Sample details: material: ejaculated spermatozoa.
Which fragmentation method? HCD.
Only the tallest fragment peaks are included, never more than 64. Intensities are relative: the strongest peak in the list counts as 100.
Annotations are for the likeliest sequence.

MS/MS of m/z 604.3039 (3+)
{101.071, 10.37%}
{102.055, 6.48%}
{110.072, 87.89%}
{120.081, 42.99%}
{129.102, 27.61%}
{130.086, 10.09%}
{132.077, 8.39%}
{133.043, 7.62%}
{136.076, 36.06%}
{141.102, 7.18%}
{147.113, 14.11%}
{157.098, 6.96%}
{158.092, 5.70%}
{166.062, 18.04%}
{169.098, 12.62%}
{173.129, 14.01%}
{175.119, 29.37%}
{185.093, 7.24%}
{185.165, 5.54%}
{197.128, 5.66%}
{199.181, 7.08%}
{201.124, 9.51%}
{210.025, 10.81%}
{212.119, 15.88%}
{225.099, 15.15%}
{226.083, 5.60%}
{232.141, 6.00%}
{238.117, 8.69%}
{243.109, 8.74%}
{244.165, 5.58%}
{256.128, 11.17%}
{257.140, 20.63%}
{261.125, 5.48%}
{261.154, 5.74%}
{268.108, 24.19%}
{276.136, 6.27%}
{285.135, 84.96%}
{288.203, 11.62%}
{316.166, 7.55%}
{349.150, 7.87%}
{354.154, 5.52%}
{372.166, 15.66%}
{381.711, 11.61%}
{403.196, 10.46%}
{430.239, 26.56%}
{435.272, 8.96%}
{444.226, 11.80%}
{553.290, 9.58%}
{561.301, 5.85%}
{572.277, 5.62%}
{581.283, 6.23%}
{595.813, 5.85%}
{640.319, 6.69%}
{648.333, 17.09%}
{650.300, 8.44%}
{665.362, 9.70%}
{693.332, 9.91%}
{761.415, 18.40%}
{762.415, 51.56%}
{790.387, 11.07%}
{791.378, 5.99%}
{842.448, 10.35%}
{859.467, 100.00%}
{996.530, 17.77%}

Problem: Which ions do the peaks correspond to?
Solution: y1 at 175.12, y2 at 288.20, y3 at 435.27, y5 at 665.36, y6 at 762.42, y6^2 at 381.71, y7 at 859.47, y7^2 at 430.24, y8 at 996.53, b2 at 285.14, b3 at 372.17, y1-NH3 at 158.09, y5-NH3 at 648.33, y7-NH3 at 842.45, b3-H2O at 354.15, a2 at 257.14, int PA-CO at 141.10, int SP-CO at 157.10, int PA at 169.10, int SP at 185.09, int HS at 225.10, int SPA-H2O at 238.12, int SPA at 256.13, int FQ at 276.14, int PAF at 316.17, int SPAF at 403.20, int PAFQ at 444.23, int PAFQH at 581.28, imm. Q at 101.07, imm. E at 102.06, imm. H at 110.07, imm. F at 120.08

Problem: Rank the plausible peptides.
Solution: FHSPAFQHPPTEFIR
Match confidence: confident, 99%